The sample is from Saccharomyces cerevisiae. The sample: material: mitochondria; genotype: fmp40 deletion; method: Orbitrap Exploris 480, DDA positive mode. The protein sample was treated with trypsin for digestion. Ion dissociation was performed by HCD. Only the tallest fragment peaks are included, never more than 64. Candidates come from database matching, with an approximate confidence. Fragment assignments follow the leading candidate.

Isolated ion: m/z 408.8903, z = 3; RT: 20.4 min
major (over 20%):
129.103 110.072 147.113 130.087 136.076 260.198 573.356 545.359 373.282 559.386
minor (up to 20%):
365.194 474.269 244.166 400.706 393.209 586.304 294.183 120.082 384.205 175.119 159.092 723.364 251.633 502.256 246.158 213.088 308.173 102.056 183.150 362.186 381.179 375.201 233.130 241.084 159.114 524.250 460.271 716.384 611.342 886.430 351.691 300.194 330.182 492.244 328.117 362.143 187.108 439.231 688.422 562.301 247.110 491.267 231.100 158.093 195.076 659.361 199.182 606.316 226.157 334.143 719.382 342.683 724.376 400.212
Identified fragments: y1+ +R = 175.119; y3+ +TY = 439.231; y4+ +F = 586.304; y5+ +H = 723.364; y5++ = 362.186; y6+ +Y = 886.430; y7++ +P = 492.244; y1-NH3+ = 158.093; imm H = 110.072; imm F = 120.082; imm Y = 136.076
What it could be:
1) IKPYHFTYR (99%)
Mods: none; Error: +3.2 ppm; Share of listed intensity explained: 24%; Backbone bonds with an ion: 6 of 8; Protein match: tRNA pseudouridine(32) synthase, mitochondrial (PUS9, Q12069); Residues: 108-116; Organism: Saccharomyces cerevisiae
Another precursor seems to contribute: VGPAASWK/2 at m/z 408.23, with y1+ = 147.113; y4+ = 491.267; y5+ = 562.301; y6+ = 659.361; y7+ = 716.384